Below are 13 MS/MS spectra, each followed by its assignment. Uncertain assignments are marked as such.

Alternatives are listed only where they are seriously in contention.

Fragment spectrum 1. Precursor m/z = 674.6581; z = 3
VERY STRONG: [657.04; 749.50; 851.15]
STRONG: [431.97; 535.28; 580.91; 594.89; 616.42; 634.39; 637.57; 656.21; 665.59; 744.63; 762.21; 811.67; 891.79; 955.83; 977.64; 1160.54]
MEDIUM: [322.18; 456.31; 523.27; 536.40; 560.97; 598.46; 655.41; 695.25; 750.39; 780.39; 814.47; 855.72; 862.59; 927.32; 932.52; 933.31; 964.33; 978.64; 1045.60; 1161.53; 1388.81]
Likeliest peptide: IVDQC[Carbamidomethyl]SN[Deamidated]GGLDLDVNVFR
Posterior probability: 90%
Other candidates: none
Calculated mass: 2020.9524 Da; Error: +0.0 ppm; Share of listed intensity explained: 63%; Order taken from the database: I1-Q4, C5-G9, N15-V16, F17-R18
What each peak is: b16^2 = 851.15, y6 = 749.50, y5 = 634.39, y4 = 535.28, b11 = 1160.54, b14^2 = 744.63, y8 = 977.64, b11^2 = 580.91, b12^2 = 637.57, b5 or y5-H2O = 616.42, y7^2 = 431.97, y7 = 862.59, y2 = 322.18, b11 13C = 1161.53, b13^2 or y13-H2O^2 = 695.25, y6 13C = 750.39, b10^2 = 523.27, y4 13C = 536.40, b9 = 932.52, b13 = 1388.81, b4 = 456.31, b10 = 1045.60, y8 13C = 978.64, b5-H2O = 598.46

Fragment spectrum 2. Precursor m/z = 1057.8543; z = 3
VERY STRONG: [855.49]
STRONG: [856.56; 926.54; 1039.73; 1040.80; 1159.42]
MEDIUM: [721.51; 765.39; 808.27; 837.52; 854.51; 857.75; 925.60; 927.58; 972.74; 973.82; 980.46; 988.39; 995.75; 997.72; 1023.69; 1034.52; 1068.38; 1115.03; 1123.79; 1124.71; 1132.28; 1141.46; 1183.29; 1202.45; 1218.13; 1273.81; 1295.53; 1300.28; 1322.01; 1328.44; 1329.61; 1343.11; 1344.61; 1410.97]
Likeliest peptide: ALPAPAEASPEPAAADSSVQNAEAAPQIN[Deamidated]SAPK
Posterior probability: 50%
Other candidates: ALPAPAEASPEPAAADSSVQNAEAAPQ[Deamidated]INSAPK 25%
What each peak is under the best match: y8 = 855.49, b25^2 = 1159.42, y8 13C = 856.56, y9 = 926.54, b28^2 = 1328.44, b22^2 = 1023.69, b24^2 = 1123.79, b11 = 1034.52, b15 = 1344.61, y8-H2O = 837.52, y9 13C = 927.58, b14 = 1273.81, b8 or b16-H2O^2 = 721.51

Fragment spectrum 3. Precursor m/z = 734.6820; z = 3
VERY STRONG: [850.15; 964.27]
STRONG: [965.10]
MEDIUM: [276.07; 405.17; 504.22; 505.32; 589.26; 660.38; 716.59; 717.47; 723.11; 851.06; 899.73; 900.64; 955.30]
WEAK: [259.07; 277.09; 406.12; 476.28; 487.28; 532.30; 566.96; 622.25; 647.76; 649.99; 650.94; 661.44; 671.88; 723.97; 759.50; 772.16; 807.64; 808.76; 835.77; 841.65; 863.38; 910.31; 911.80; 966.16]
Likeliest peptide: FQEVPETGVTFADVAGADQAK and a sodium ion in place of a proton (+21.982 Da), position not fixed by the fragments
Posterior probability: 40%
Other candidates: none
What each peak is: y17^2 = 850.15, y19^2 = 964.27, b4 = 504.22, b2 = 276.07, y18^2 = 899.73, b3 = 405.17, y6 = 589.26, y7 = 660.38, b4 13C = 505.32, a4 = 476.28, b2-NH3 = 259.07, y8 = 759.50, y7 13C = 661.44, b3 13C = 406.12, b4-NH3 = 487.28, b8 = 910.31, y5 = 532.30

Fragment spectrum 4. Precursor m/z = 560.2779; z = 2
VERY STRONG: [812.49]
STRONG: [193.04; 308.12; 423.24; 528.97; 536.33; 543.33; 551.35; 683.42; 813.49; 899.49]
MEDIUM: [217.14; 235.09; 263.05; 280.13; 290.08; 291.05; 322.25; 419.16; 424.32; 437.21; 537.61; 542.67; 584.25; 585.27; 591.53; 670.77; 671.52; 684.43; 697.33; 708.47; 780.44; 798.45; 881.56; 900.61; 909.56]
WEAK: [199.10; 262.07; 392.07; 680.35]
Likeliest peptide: [Carbamidomethyl]-YSEFLTFR
Posterior probability: 85%
Other candidates: none
Calculated mass: 1118.5397 Da; Error: +1.4 ppm; Share of listed intensity explained: 73%; Order taken from the database: F7-R8
What each peak is: y6 = 812.49, y5 = 683.42, y6 13C = 813.49, y3 = 423.24, p-H2O^2 = 551.35, y4 = 536.33, y7 = 899.49, b2 = 308.12, a1 = 193.04, b4 = 584.25, y5 13C = 684.43, y2 = 322.25, y7 13C = 900.61, b3-H2O = 419.16, b3 = 437.21, b5 = 697.33, a2 = 280.13, b2-H2O = 290.08, y3 13C = 424.32, b6-H2O = 780.44, b4 13C = 585.27, b6 = 798.45, y7-H2O = 881.56, b5-NH3 = 680.35

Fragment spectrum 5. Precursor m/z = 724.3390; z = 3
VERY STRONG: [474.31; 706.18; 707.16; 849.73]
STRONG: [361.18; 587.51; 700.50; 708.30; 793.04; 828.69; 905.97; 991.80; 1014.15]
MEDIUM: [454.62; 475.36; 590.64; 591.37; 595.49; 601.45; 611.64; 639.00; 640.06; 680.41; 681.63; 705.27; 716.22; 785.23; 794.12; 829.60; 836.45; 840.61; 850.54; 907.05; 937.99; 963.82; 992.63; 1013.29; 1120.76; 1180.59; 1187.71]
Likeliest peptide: C[Carbamidomethyl]EM[Oxidation]E[Methyl]QQSQEYQILLDVK
Posterior probability: 45%
Other candidates: C[Carbamidomethyl]E[Methyl]M[Oxidation]EQQSQEYQILLDVK 45%
Protein match: Keratin, type I cytoskeletal 16 (KRT16, P08779)
What each peak is under the best match: y4 = 474.31, b13^2 = 849.73, b12^2 = 793.04, y3 = 361.18, y5 = 587.51, y6 = 700.50, b14^2 = 905.97, y7 = 828.69, y8 = 991.80, b15^2 = 963.82, b6 = 836.45, y7 13C = 829.60, y9 = 1120.76, b9^2 = 590.64, a5 = 680.41, b9 = 1180.59, b13-H2O^2 = 840.61, b16^2 = 1013.29, y4 13C = 475.36

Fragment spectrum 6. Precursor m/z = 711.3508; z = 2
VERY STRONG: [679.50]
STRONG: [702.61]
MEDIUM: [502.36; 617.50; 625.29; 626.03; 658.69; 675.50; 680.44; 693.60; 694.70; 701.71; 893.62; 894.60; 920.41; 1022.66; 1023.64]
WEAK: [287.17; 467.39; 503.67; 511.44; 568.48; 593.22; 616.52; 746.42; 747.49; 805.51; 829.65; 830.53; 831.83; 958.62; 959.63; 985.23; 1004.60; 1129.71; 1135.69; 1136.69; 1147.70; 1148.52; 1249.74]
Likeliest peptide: ATNLEM[Oxidation]EN[Deamidated]NLKK
Posterior probability: 98%
Other candidates: none
Calculated mass: 1420.6868 Da; Error: +0.2 ppm; Share of listed intensity explained: 38%; Order taken from the database: A1-T2, N9-L10
What each peak is: p-H2O^2 = 702.61, y10^2 = 625.29, y8 = 1022.66, y4 = 502.36, y7 = 893.62, b8 = 920.41, y7 13C = 894.60, y8 13C = 1023.64, y5 = 617.50, y10-H2O^2 = 616.52, b10 = 1147.70, y9 = 1135.69, y8-H2O = 1004.60, b10 13C = 1148.52, b3 = 287.17, y6 = 746.42, y9^2 = 568.48, b10-H2O = 1129.71, b7 = 805.51, y10 = 1249.74, b5-H2O = 511.44, y9 13C = 1136.69

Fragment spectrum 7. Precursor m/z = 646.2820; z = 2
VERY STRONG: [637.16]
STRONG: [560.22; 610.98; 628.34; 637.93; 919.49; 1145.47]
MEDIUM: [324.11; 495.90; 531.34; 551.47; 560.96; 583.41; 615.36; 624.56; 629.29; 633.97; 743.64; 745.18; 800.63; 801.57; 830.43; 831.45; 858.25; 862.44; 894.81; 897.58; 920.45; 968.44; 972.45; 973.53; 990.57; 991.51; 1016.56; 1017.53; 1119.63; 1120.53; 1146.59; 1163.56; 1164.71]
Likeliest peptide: ATEAGSGFSWEK with a sodium ion in place of a proton (+21.982 Da) (unlocalised)
Posterior probability: 90%
Other candidates: none
What each peak is: p-H2O^2 = 637.16, b11 = 1145.47, y11^2 = 610.98, y10^2 = 560.22, b9 = 830.43, b10 = 1016.56, b11 13C = 1146.59, y9 = 968.44, y10 = 1119.63, b10 13C = 1017.53, y8 = 897.58, b9 13C = 831.45, y10-H2O^2 = 551.47, b3 = 324.11, b8 = 743.64, y10 13C = 1120.53, y4-H2O = 531.34

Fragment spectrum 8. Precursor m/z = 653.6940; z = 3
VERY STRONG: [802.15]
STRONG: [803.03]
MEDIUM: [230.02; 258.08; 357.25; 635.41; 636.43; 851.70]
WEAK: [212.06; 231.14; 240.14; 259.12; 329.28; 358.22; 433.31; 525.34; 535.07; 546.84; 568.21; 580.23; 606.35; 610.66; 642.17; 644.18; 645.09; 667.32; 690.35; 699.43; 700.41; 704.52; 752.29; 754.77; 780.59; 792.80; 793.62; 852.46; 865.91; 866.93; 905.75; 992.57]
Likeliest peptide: [Carbamidomethyl]-SLVPVVSKPASGLSFGNSR
Posterior probability: 70%
Other candidates: none
What each peak is: y16^2 = 802.15, y17^2 = 851.70, b3 = 357.25, b2 = 258.08, a2 = 230.02, y17^3 = 568.21, a5 = 525.34, y6 = 667.32, y11^2 = 546.84, a3 = 329.28, y5 = 580.23

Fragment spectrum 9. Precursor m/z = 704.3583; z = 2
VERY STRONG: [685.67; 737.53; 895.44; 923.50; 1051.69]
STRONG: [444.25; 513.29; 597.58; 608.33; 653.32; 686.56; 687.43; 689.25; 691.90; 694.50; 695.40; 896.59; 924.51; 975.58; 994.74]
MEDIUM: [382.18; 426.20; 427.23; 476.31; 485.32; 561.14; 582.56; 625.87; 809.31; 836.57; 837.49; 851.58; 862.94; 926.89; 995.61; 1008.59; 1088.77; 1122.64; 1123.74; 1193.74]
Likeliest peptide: AE[Methyl]AAGASVENFLSK
Posterior probability: 90%
Other candidates: none
Calculated mass: 1406.7042 Da; Error: -1.5 ppm; Share of listed intensity explained: 40%; Order taken from the database: A1-E2, N10-K14
What each peak is: y10 = 1051.69, y8 = 923.50, y6 = 737.53, y12^2 = 597.58, p-H2O^2 = 695.40, y8 13C = 924.51, y9 = 994.74, y5 = 608.33, y11 = 1122.64, b6 = 485.32, y7 = 836.57, y12 = 1193.74, y9 13C = 995.61, y4-H2O = 476.31

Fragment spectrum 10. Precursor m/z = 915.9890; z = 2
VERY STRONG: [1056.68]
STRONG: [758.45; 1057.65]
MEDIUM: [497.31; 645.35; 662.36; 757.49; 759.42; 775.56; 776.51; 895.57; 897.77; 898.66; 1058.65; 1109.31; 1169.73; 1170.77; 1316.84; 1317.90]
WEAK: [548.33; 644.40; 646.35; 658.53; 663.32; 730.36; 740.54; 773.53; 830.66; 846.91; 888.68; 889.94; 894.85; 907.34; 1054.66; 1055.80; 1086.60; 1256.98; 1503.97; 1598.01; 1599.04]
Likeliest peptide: [Carbamidomethyl]-GLTWFIPADDPTLISK
Posterior probability: 25%
Other candidates: none
What each peak is: y10 = 1056.68, y10 13C = 1057.65, b6-NH3 = 758.45, b6 = 775.56, y11 = 1169.73, b5-NH3 = 645.35, b5 = 662.36, b9 = 1058.65, b6-NH3 13C = 759.42, b6-H2O = 757.49, y11 13C = 1170.77, y12 = 1316.84, b6 13C = 776.51, y12 13C = 1317.90, b4-H2O = 497.31, b5-NH3 13C = 646.35, b14 = 1598.01, b14 13C = 1599.04, b5-H2O = 644.40, b5 13C = 663.32, y6 = 658.53, y7 = 773.53, y8 = 888.68

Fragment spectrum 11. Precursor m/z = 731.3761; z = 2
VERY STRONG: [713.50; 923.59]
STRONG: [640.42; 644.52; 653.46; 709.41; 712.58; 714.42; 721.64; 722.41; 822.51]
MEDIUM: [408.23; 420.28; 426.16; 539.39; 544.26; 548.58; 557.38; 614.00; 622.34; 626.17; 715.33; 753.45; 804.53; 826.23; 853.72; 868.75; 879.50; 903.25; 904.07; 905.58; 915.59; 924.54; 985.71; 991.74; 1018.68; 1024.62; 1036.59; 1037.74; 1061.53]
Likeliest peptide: [Formyl]-GAPTALTIDSSSSVK
Posterior probability: 85%
Other candidates: none
Calculated mass: 1460.7359 Da; Error: +1.2 ppm; Share of listed intensity explained: 45%; Order taken from the database: G1-A2, P3-A5, D9-S11, S12-K15
What each peak is: y9 = 923.59, y7 = 709.41, y13^2 = 653.46, y8 = 822.51, b7 = 640.42, b5-H2O = 408.23, b6 = 539.39, b11-H2O = 1024.62, b8 = 753.45, b5 = 426.16, y4 = 420.28, y10 = 1036.59, y9 13C = 924.54, b7-H2O = 622.34, y8-H2O = 804.53, y9-H2O = 905.58

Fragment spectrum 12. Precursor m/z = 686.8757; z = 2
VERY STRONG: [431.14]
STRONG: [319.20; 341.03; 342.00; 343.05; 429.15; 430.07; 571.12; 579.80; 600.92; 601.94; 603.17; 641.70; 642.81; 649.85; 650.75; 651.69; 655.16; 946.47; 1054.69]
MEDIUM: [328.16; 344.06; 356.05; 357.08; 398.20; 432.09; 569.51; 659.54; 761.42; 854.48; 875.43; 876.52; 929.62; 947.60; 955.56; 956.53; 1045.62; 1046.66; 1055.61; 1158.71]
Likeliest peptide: TIIVANSAGQVN[Deamidated]GK
Posterior probability: 90%
Other candidates: none
Calculated mass: 1371.7358 Da; Error: +0.8 ppm; Share of listed intensity explained: 33%; Order taken from the database: T1-I2, S7-A8, G9-Q10, N12-K14
What each peak is: y10 = 946.47, y6 = 603.17, b11 = 1054.69, y12^2 = 579.80, y3 = 319.20, y9 = 875.43, y11 = 1045.62, y8 = 761.42, y10 13C = 947.60, b10 = 955.56, b3 = 328.16, y12 = 1158.71, y9 13C = 876.52, y11 13C = 1046.66, b11 13C = 1055.61

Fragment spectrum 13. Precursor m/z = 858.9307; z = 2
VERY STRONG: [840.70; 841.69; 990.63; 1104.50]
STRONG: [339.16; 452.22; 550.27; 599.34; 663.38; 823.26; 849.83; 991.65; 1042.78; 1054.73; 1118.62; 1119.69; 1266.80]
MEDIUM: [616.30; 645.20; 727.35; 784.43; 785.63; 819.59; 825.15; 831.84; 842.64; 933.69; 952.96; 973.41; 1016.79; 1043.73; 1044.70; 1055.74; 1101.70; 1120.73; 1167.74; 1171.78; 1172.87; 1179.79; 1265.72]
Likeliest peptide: LN[Ammonia-loss]GALFQGNGVIDGSGSK
Posterior probability: 35%
Other candidates: none
What each peak is: y11 = 990.63, b4 = 339.16, b5 = 452.22, y7 = 663.38, y12 = 1118.62, p-H2O^2 = 849.83, b6 = 599.34, y6 = 550.27, y12 13C = 1119.69, y11 13C = 991.65, b11 = 1054.73, y13 = 1265.72, y9 = 819.59, b7 = 727.35, b8 = 784.43, b12 = 1167.74, b11 13C = 1055.74, y10 = 933.69

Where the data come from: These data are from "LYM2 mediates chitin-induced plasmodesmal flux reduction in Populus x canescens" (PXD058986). Source species: Populus tremula x Populus alba. The sample was digested using trypsin. Instrument used: LTQ Orbitrap Velos. The fragment scans are low resolution (about ±0.5 m/z).